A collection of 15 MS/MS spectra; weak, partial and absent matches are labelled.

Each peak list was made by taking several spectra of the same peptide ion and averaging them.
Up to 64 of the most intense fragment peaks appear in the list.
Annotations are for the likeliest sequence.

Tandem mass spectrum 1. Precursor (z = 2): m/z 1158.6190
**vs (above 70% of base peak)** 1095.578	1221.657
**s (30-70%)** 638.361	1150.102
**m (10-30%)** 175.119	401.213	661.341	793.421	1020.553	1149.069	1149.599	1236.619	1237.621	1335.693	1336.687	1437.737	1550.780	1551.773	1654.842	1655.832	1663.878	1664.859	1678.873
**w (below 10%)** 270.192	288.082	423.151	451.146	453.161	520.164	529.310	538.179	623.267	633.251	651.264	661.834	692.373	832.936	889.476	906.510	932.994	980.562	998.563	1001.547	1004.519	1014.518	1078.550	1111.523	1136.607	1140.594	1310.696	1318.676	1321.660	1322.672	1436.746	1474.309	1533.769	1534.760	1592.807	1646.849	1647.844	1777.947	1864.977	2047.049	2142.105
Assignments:
* 175.119 = y1
* 270.192 = b2
* 638.361 = b6
* 1078.550 = b10-NH3
* 1095.578 = b10
* 1150.102 = precursor-NH3++
* 1221.657 = y12
* 1318.676 = y13-H2O
* 1336.687 = y13
* 1678.873 = y16
* 2047.049 = y20
* 2142.105 = b21
Assignment: RLPGVDITQN[+0.9840]GGSGQLSSIFIR
Probability: 0.90
PTMs: deamidation on N10; Matched intensity: 42%; Taxon: Escherichia coli

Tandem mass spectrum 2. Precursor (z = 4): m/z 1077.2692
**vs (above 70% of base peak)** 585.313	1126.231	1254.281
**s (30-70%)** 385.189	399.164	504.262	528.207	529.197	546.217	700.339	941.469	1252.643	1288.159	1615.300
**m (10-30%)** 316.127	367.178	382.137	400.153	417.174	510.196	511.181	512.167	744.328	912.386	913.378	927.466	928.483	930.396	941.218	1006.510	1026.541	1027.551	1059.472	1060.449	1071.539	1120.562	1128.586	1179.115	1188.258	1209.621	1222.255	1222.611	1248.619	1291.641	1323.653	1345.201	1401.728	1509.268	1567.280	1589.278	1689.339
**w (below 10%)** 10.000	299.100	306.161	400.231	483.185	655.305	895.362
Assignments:
* 299.100 = b3-NH3
* 316.127 = b3
* 367.178 = PTW-H2O internal
* 385.189 = PTW internal
* 399.164 = b4-H2O
* 400.231 = y3
* 417.174 = b4
* 528.207 = b5-H2O
* 529.197 = b5-NH3
* 546.217 = b5
* 585.313 = y6
* 655.305 = PDSQNL internal
* 700.339 = y7
* 744.328 = PTWFPD internal
* 912.386 = b8-H2O
* 913.378 = b8-NH3
* 927.466 = y9
* 928.483 = y9 13C
* 930.396 = b8
* 1006.510 = y28+++
* 1026.541 = y10
* 1027.551 = y19++
* 1060.449 = b9-NH3
* 1126.231 = y31+++
* 1128.586 = y21++
* 1179.115 = y22++
* 1188.258 = y32+++
* 1252.643 = y23++
* 1254.281 = y34+++
* 1288.159 = y24++
* 1401.728 = y26++
* 1509.268 = y28++
* 1615.300 = y30++
Assignment: SNNTEPTWFPDSQNLAFTSDQAGRPQVYKVNIN[+0.9840]GGAPQR
Probability: 0.90
PTMs: deamidation on N33; Matched intensity: 71%; Taxon: Escherichia coli

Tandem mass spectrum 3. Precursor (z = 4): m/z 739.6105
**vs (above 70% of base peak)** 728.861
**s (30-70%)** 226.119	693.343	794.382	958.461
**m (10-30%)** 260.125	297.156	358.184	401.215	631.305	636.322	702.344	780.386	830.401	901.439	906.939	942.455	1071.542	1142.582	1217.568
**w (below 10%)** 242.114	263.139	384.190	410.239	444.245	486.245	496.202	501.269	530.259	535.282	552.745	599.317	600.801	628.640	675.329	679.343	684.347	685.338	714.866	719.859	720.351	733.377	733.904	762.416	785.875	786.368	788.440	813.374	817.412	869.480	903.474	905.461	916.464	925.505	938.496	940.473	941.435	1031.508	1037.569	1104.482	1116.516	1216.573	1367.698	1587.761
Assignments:
* 384.190 = y3-NH3
* 401.215 = y3
* 486.245 = b14+++
* 530.259 = y4
* 535.282 = b10++
* 600.801 = b11++
* 631.305 = y5
* 636.322 = b12++
* 693.343 = b13++
* 702.344 = y6
* 719.859 = b14-H2O++
* 720.351 = b14-NH3++
* 728.861 = b14++
* 785.875 = y15++
* 786.368 = y15++ 13C
* 788.440 = b7
* 794.382 = b15++
* 813.374 = y7-NH3
* 830.401 = y7
* 901.439 = y8
* 925.505 = b8
* 941.435 = y9-NH3
* 958.461 = y9
* 1071.542 = y10
* 1142.582 = y11
* 1587.761 = b15
Assignment: RLLGSFNHGSMANAMPQ[+0.9840]ALGAQATEPER
Probability: 0.75
Other contenders: RLLGSFNHGSMAN[+0.9840]AMPQALGAQATEPER (0.25)
Localization is not certain.
Taxon: Escherichia coli

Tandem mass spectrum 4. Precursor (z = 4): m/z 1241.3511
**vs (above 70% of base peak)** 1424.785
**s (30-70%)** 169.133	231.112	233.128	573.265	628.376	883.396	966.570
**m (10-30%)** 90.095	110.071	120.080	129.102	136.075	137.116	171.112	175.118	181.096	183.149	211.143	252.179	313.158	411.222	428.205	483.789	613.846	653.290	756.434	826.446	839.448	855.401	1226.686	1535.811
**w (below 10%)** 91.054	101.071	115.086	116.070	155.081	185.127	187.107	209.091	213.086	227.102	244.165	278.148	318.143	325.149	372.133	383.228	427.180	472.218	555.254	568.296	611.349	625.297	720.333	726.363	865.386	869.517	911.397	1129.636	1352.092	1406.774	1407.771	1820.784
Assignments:
* 101.071 = imm Q
* 110.071 = imm H
* 120.080 = imm F
* 136.075 = imm Y
* 175.118 = y1
* 411.222 = PVDV internal
* 427.180 = DPVD internal
* 483.789 = y9++
* 611.349 = y6-NH3
* 613.846 = y11++
* 628.376 = y6
* 756.434 = y7
* 869.517 = y8
* 966.570 = y9
* 1129.636 = y10
* 1226.686 = y11
* 1406.774 = y13-H2O
* 1407.771 = y13-NH3
* 1424.785 = y13
Assignment: RFMSTAM[+15.9949]FYPCN[+0.9840]YGYIN[+0.9840]HTLSLDGDPVDVLVPTPYPLQPGSVIR
Probability: 0.45
Other contenders: RFM[+15.9949]STAMFYPCN[+0.9840]YGYIN[+0.9840]HTLSLDGDPVDVLVPTPYPLQPGSVIR (0.10); none of these (0.45)
Localization is not certain.

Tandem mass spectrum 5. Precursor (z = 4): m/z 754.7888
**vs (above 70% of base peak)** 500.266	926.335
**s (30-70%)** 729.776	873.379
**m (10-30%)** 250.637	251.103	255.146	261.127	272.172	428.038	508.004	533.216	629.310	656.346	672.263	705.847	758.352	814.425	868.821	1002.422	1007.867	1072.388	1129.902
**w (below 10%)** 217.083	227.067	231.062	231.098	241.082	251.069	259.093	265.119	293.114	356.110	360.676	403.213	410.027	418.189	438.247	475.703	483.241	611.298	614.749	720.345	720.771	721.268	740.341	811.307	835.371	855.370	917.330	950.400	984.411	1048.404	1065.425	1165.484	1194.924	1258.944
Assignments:
* 231.062 = DD internal
* 231.098 = EE-CO internal
* 241.082 = EE-H2O internal
* 250.637 = y4++
* 255.146 = y2-NH3
* 259.093 = EE internal
* 265.119 = YE-CO internal
* 272.172 = y2
* 293.114 = YE internal
* 360.676 = b5++
* 403.213 = y3
* 418.189 = b6++
* 475.703 = b7++
* 483.241 = y4-NH3
* 500.266 = y4
* 533.216 = b8++
* 611.298 = y5-H2O
* 614.749 = b9++
* 629.310 = y5
* 672.263 = b10++
* 720.345 = b5
* 720.771 = b11-H2O++
* 721.268 = b11-NH3++
* 729.776 = b11++
* 740.341 = y6-H2O
* 758.352 = y6
* 811.307 = b12++
* 835.371 = b6
* 855.370 = y7-H2O
* 868.821 = b13++
* 873.379 = y7
* 917.330 = b14-H2O++
* 926.335 = b14++
* 950.400 = b7
* 984.411 = y8-H2O
* 1002.422 = y8
* 1007.867 = b15++
* 1048.404 = b8-NH3
* 1065.425 = b8
* 1072.388 = b16++
* 1129.902 = b17++
* 1165.484 = y9
* 1258.944 = b19++
Assignment: RRYEDDDDYDDYDDYEDEEPMPR
Probability: 0.99
PTMs: none; Matched intensity: 80%; Taxon: Escherichia coli

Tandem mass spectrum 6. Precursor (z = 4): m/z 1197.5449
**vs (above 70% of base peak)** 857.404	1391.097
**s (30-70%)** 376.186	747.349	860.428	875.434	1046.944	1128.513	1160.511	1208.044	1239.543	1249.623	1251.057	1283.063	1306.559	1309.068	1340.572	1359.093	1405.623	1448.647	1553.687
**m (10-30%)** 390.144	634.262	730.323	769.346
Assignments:
* 376.186 = FID internal
* 390.144 = b4
* 634.262 = b6
* 730.323 = b7-NH3
* 747.349 = b7
* 769.346 = y7
* 860.428 = b8
* 1046.944 = y19++
* 1128.513 = y22-CH4SO++
* 1160.511 = y22++
* 1239.543 = y24++
* 1251.057 = y25-CH4SO++
* 1283.063 = y25++
* 1306.559 = b12
* 1340.572 = y26++
* 1359.093 = y27-CH4SO++
* 1391.097 = y27++
* 1405.623 = b13
Assignment: SGMNPFLLDSEDVFIDLLTDSGTGAVTQSM[+15.9949]QAAMMRGDEAYSGSR
Probability: 0.45
Other contenders: SGMNPFLLDSEDVFIDLLTDSGTGAVTQSMQAAM[+15.9949]MRGDEAYSGSR (0.20); SGMNPFLLDSEDVFIDLLTDSGTGAVTQSMQAAMM[+15.9949]RGDEAYSGSR (0.20)
Localization is not certain.
Taxon: Escherichia coli

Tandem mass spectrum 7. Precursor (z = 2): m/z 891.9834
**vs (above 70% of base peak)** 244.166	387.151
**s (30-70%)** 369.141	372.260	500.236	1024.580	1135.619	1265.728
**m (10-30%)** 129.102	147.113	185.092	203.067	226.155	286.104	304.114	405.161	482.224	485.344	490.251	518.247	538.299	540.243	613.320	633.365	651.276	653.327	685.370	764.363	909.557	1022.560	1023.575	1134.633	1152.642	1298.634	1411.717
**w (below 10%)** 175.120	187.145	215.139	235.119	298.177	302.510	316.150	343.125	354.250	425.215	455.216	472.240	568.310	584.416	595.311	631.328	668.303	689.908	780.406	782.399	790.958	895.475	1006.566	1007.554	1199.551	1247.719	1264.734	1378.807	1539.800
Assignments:
* 129.102 = y1-H2O
* 147.113 = y1
* 187.145 = TI-CO internal
* 203.067 = b2
* 215.139 = TI internal
* 226.155 = y2-H2O
* 244.166 = y2
* 286.104 = b3-H2O
* 304.114 = b3
* 354.250 = y3-H2O
* 372.260 = y3
* 387.151 = b4-H2O
* 405.161 = b4
* 425.215 = STHV internal
* 485.344 = y4
* 490.251 = a5
* 500.236 = b5-H2O
* 518.247 = b5
* 568.310 = y10-NH3++
* 584.416 = y5
* 613.320 = b6-H2O
* 631.328 = b6
* 633.365 = y11++
* 689.908 = y12++
* 790.958 = y14++
* 909.557 = y8
* 1006.566 = y9-H2O
* 1007.554 = y9-NH3
* 1024.580 = y9
* 1134.633 = y10-H2O
* 1135.619 = y10-NH3
* 1152.642 = y10
* 1199.551 = b11
* 1247.719 = y11-H2O
* 1265.728 = y11
* 1298.634 = b12
* 1378.807 = y12
* 1411.717 = b13
* 1539.800 = b14
Assignment: SDTTILQN[+0.9840]STHVIKPK
Probability: 0.99
PTMs: deamidation on N8; Matched intensity: 74%; Taxon: Escherichia coli

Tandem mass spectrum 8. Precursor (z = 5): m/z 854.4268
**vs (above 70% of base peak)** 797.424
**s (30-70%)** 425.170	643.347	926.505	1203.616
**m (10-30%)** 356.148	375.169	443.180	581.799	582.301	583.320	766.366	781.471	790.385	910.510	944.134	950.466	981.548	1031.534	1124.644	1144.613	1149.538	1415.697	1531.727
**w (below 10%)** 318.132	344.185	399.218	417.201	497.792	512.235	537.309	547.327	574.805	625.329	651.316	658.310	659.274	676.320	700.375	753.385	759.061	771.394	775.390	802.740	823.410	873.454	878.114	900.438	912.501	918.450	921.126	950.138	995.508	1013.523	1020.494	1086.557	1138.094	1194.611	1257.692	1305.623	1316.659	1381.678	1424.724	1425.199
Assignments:
* 356.148 = PEE internal
* 375.169 = PYN internal
* 399.218 = y6++
* 443.180 = PEES internal
* 537.309 = y4
* 651.316 = PYNLY internal
* 700.375 = y5
* 759.061 = b20+++
* 797.424 = y6
* 802.740 = b21+++
* 878.114 = b23+++
* 910.510 = y7
* 921.126 = b24+++
* 926.505 = b8-H2O
* 950.138 = b25+++
* 950.466 = b25+++ 13C
* 981.548 = y8
* 1138.094 = b20++
* 1144.613 = y9
* 1194.611 = b21-H2O++
* 1203.616 = b21++
* 1257.692 = y10
* 1316.659 = b23++
* 1415.697 = b25-H2O++
* 1424.724 = b25++
Assignment: SFPQLKDKNVAVFDTAFHQTMPEESYLYALPYNLYK
Probability: 0.90
PTMs: none; Matched intensity: 52%; Taxon: Escherichia coli

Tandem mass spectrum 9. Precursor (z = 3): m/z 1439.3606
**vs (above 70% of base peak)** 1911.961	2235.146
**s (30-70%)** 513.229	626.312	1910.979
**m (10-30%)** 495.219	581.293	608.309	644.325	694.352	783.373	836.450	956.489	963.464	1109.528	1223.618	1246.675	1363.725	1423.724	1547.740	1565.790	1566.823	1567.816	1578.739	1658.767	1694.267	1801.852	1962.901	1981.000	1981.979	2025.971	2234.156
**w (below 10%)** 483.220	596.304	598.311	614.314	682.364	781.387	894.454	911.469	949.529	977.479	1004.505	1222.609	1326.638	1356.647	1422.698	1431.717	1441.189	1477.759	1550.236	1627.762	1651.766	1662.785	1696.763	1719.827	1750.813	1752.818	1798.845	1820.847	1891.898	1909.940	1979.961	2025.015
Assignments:
* 483.220 = b5-H2O
* 596.304 = b6-H2O
* 614.314 = b6
* 644.325 = y10-H2O++
* 911.469 = b9-H2O
* 977.479 = y7
* 1004.505 = y18-H2O++
* 1422.698 = y25++
* 1550.236 = y28++
* 1578.739 = y29++
* 1651.766 = y14
* 1658.767 = y30++
* 1694.267 = y31++
* 1750.813 = y32++
* 1798.845 = y15
* 2025.971 = y18
Assignment: SENGLLTTIAC[+57.0215]GPTGEVNYALEGAVFM[+15.9949]AGASIQWLRDEMK
Probability: 0.85
Other contenders: none of these (0.15)
PTMs: carbamidomethylation on C11 and oxidation on M27; Matched intensity: 16%; Taxon: Escherichia coli

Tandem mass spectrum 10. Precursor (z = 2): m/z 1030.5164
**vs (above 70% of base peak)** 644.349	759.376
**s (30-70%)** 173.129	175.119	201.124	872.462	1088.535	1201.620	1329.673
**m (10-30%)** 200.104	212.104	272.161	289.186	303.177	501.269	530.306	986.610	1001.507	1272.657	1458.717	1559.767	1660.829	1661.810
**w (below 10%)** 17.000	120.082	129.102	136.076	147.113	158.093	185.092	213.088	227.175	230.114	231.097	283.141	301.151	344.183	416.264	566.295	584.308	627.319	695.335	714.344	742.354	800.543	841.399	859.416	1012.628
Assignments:
* 158.093 = y1-NH3
* 173.129 = a2
* 175.119 = y1
* 200.104 = AQ internal
* 201.124 = b2
* 212.104 = QT-H2O internal
* 213.088 = TE-H2O internal
* 230.114 = QT internal
* 231.097 = TE internal
* 272.161 = b3
* 283.141 = AQT-H2O internal
* 301.151 = AQT internal
* 303.177 = y2
* 416.264 = y3
* 501.269 = b5
* 530.306 = y4
* 584.308 = b6-H2O
* 627.319 = y5-NH3
* 644.349 = y5
* 742.354 = y6-NH3
* 759.376 = y6
* 841.399 = b9-H2O
* 859.416 = b9
* 872.462 = y7
* 1001.507 = y8
* 1088.535 = y9
* 1201.620 = y10
* 1272.657 = y11
* 1329.673 = y12
* 1458.717 = y13
* 1559.767 = y14
* 1660.829 = y15
* 1661.810 = y15 13C
Assignment: SLAQTTEGALSEIN[+0.9840]NNLQR
Probability: 0.98
PTMs: deamidation on N14; Matched intensity: 87%

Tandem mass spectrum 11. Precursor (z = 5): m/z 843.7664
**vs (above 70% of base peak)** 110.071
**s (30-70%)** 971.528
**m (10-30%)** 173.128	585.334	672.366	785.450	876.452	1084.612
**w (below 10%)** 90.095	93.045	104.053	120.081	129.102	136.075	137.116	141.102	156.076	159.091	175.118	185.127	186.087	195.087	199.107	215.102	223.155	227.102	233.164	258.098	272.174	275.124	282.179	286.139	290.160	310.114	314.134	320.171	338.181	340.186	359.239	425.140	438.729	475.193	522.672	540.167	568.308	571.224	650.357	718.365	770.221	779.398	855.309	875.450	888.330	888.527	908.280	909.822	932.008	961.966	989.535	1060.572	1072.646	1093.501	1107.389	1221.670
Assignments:
* 104.053 = imm M
* 110.071 = imm H
* 120.081 = imm F
* 159.091 = imm W
* 173.128 = a2
* 175.118 = y1
* 185.127 = IA internal
* 195.087 = HG internal
* 199.107 = PE-CO internal
* 227.102 = PE internal
* 275.124 = HH internal
* 310.114 = HGD internal
* 314.134 = SPE internal
* 320.171 = b3-H2O
* 338.181 = b3
* 340.186 = PEI internal
* 359.239 = y3
* 425.140 = HGDD internal
* 568.308 = y5-NH3
* 585.334 = y5
* 672.366 = y6
* 785.450 = y7
* 855.309 = b8
* 961.966 = y16++
* 971.528 = y8
* 1084.612 = y9
* 1107.389 = b10
* 1221.670 = y10
Assignment: SIHGDDDDHDHAEKSDEDHHHGDFNMHLWLSPEIAR
Probability: 0.90
PTMs: none; Matched intensity: 67%; Taxon: Escherichia coli

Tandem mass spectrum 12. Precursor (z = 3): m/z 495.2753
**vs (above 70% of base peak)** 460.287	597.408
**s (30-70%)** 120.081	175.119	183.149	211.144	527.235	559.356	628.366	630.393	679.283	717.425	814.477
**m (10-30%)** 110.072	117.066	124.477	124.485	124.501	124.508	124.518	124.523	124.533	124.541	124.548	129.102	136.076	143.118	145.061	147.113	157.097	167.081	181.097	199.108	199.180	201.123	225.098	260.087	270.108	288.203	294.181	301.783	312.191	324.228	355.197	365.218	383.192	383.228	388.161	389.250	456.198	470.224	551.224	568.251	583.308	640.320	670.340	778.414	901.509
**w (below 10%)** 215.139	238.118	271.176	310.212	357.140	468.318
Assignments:
* 117.066 = a2
* 145.061 = b2
* 175.119 = y1
* 260.087 = b3
* 270.108 = GDP internal
* 271.176 = y2-NH3
* 288.203 = y2
* 324.228 = PLL internal
* 355.197 = PSAV internal
* 357.140 = b4
* 383.192 = GDPL internal
* 389.250 = y3
* 460.287 = y4
* 470.224 = b5
* 559.356 = y5
* 583.308 = b6
* 630.393 = y6
* 670.340 = b7
* 717.425 = y7
* 814.477 = y8
* 901.509 = y9
Assignment: SGDPLLSPSAVATLR
Probability: 0.99
PTMs: none; Matched intensity: 36%; Taxon: Escherichia coli

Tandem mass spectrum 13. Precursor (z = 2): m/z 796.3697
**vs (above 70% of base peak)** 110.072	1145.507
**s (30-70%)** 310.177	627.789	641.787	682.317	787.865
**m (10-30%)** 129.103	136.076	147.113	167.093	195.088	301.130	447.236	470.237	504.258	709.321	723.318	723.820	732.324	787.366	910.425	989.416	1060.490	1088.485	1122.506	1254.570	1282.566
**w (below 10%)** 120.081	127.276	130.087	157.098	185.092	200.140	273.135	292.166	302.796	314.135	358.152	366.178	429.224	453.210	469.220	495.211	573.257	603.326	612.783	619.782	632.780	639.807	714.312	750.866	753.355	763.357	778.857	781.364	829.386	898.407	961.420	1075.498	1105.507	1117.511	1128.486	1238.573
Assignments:
* 110.072 = imm H
* 120.081 = imm F
* 129.103 = y1-H2O
* 130.087 = y1-NH3
* 136.076 = imm Y
* 147.113 = y1
* 157.098 = a2
* 167.093 = GH-CO internal
* 185.092 = b2
* 195.088 = GH internal
* 273.135 = HY-CO internal
* 292.166 = y2-H2O
* 301.130 = HY internal
* 310.177 = y2
* 314.135 = b3
* 358.152 = GHY internal
* 429.224 = y3-H2O
* 447.236 = y3
* 453.210 = b4-NH3
* 470.237 = b4
* 495.211 = b8++
* 504.258 = y4
* 573.257 = b10++
* 603.326 = y5
* 632.780 = b11-H2O++
* 639.807 = y10++
* 641.787 = b11++
* 682.317 = b6
* 714.312 = b12-H2O++
* 723.318 = b12++
* 723.820 = b12++ 13C
* 763.357 = y6
* 787.366 = precursor-H2O++
* 787.865 = precursor-NH3++
* 829.386 = b7
* 910.425 = y7
* 961.420 = a8
* 989.416 = b8
* 1060.490 = a9
* 1088.485 = b9
* 1117.511 = a10
* 1122.506 = y9
* 1128.486 = b10-NH3
* 1145.507 = b10
* 1254.570 = a11
* 1282.566 = b11
Assignment: SPERPDFC[+57.0215]VGHYK
Probability: 0.99
PTMs: carbamidomethylation on C8; Matched intensity: 83%

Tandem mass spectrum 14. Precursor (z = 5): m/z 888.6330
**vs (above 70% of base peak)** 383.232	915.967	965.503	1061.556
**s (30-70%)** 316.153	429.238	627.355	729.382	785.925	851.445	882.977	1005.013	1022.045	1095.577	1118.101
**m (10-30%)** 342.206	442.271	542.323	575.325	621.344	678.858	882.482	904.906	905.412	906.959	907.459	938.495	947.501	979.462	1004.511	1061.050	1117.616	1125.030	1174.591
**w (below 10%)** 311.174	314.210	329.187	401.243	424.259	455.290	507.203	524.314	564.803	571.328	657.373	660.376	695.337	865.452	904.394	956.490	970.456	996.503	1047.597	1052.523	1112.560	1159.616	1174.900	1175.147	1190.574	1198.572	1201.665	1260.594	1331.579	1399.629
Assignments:
* 314.210 = b3
* 329.187 = y6++
* 342.206 = LVE internal
* 424.259 = b5-H2O
* 442.271 = b5
* 564.803 = y10++
* 571.328 = b6-H2O
* 621.344 = y11++
* 657.373 = y6
* 660.376 = b7
* 678.858 = y12++
* 729.382 = y13++
* 785.925 = y14++
* 851.445 = y15++
* 906.959 = y16-H2O++
* 907.459 = y16-NH3++
* 915.967 = y16++
* 956.490 = y17-H2O++
* 965.503 = y17++
* 1022.045 = y18++
* 1095.577 = y19++
* 1159.616 = y20++
* 1260.594 = y35+++
Assignment: SLIGAFAGSN[+0.9840]PAAFHAEDGSGYQFLVEMLTDLNSRNPQVASR
Probability: 0.90
PTMs: deamidation on N10; Matched intensity: 45%

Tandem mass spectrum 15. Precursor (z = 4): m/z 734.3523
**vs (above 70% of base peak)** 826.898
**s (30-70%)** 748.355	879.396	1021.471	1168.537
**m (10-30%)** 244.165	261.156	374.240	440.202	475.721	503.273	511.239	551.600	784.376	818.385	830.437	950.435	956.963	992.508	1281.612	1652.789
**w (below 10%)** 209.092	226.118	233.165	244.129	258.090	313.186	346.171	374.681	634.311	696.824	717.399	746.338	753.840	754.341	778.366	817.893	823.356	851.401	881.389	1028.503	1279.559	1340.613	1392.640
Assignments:
* 244.129 = y2-NH3
* 261.156 = y2
* 313.186 = PSK internal
* 346.171 = b7++
* 374.240 = y3
* 374.681 = b8++
* 440.202 = b9++
* 475.721 = b10++
* 503.273 = b5
* 511.239 = b11++
* 634.311 = b6
* 748.355 = b8
* 818.385 = y14-H2O++
* 851.401 = a9
* 879.396 = b9
* 950.435 = b10
* 1021.471 = b11
* 1028.503 = y18++
* 1168.537 = b12
* 1281.612 = b13
Assignment: RGAFAMGGMAAFIPSKDEEHN[+0.9840]N[+0.9840]QVLNK
Probability: 0.85
Other contenders: none of these (0.15)
PTMs: deamidation on N21 and deamidation on N22; Matched intensity: 55%; Taxon: Escherichia coli

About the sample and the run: The origin of the sample is Escherichia coli. Fragmentation mode: HCD.